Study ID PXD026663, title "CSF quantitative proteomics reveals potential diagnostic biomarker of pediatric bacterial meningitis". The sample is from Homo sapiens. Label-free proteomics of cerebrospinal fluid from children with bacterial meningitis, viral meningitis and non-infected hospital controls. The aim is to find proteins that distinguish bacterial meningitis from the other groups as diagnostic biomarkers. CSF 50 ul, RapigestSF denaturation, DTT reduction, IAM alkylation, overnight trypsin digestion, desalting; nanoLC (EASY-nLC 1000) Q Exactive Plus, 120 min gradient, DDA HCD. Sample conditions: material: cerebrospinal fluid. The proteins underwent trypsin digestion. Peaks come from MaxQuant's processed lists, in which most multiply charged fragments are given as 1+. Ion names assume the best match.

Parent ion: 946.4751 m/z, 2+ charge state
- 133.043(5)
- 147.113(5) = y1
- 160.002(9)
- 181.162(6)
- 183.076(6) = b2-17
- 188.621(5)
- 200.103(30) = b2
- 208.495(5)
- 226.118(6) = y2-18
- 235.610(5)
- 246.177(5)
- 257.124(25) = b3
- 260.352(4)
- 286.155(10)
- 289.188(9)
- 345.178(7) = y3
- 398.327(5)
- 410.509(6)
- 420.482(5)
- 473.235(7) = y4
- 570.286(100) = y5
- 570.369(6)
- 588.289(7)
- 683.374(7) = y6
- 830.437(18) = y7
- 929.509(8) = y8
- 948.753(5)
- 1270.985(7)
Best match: AQGFTEDTIVFLPQTD[Dehydrated]K, moderate or AQGFTEDTIVFLPQT[Dehydrated]DK, very weak
Positional isomers that this scan does not fully resolve.
From protein: Prostaglandin-H2 D-isomerase (PTGDS, P41222) | Location: 169-185 | Organism: Homo sapiens | Precursor neutral mass: 1890.936 Da